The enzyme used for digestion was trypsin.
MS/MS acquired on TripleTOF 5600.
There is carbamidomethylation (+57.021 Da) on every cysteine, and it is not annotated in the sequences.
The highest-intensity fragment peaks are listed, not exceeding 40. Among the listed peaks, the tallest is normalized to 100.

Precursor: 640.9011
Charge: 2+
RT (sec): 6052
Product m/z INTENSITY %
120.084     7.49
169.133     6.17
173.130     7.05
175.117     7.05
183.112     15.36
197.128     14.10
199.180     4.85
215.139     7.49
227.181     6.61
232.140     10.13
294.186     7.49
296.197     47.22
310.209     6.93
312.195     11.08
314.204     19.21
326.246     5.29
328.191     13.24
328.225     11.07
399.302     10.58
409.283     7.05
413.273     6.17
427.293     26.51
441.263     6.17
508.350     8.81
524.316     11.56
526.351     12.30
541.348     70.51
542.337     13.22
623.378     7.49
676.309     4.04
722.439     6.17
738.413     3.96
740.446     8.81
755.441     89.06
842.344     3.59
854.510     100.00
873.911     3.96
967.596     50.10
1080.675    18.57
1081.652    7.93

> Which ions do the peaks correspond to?
  169.133 internal-VP-CO
  173.130 a2+
  175.117 y1+
  183.112 b2-H2O+
  197.128 internal-VP
  215.139 internal-TL
  232.140 y2+
  296.197 b3-H2O+
  312.195 y6-NH3++
  314.204 b3+
  326.246 internal-LLV
  328.225 internal-TLL
  409.283 b4-H2O+
  427.293 b4+
  508.350 b5-H2O+
  524.316 y5-NH3+
  526.351 b5+
  541.348 y5+
  623.378 b6-H2O+
  722.439 b7-H2O+
  738.413 y7-NH3+
  740.446 b7+
  755.441 y7+
  854.510 y8+
  967.596 y9+
  1080.675 y10+

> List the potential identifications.
VTLLVDVPVIGR, secure, 99%